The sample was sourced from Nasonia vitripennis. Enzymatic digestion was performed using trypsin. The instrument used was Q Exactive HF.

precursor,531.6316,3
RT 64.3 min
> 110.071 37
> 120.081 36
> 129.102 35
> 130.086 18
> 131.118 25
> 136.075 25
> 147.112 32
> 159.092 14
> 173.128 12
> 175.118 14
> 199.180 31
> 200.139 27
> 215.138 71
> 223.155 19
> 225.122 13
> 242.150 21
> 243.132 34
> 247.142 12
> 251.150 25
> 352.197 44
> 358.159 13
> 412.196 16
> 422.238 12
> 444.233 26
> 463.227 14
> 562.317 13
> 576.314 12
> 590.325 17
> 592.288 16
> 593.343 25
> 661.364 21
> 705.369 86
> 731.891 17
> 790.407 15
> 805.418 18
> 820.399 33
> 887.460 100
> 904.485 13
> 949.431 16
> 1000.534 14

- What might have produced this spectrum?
  LQTLHIPEAWGTVK (near certain)

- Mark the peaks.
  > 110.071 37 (imm. H)
> 120.081 36 (n/a)
> 129.102 35 (y1-H2O)
> 130.086 18 (y1-NH3)
> 131.118 25 (n/a)
> 136.075 25 (n/a)
> 147.112 32 (y1)
> 159.092 14 (imm. W)
> 173.128 12 (n/a)
> 175.118 14 (n/a)
> 199.180 31 (n/a)
> 200.139 27 (n/a)
> 215.138 71 (n/a)
> 223.155 19 (n/a)
> 225.122 13 (b2-NH3)
> 242.150 21 (b2)
> 243.132 34 (n/a)
> 247.142 12 (n/a)
> 251.150 25 (n/a)
> 352.197 44 (int. TLH)
> 358.159 13 (n/a)
> 412.196 16 (n/a)
> 422.238 12 (n/a)
> 444.233 26 (y8^2+)
> 463.227 14 (n/a)
> 562.317 13 (n/a)
> 576.314 12 (b5-NH3)
> 590.325 17 (y5)
> 592.288 16 (n/a)
> 593.343 25 (b5)
> 661.364 21 (y6)
> 705.369 86 (n/a)
> 731.891 17 (y13-NH3^2+)
> 790.407 15 (y7)
> 805.418 18 (n/a)
> 820.399 33 (n/a)
> 887.460 100 (y8)
> 904.485 13 (n/a)
> 949.431 16 (n/a)
> 1000.534 14 (y9)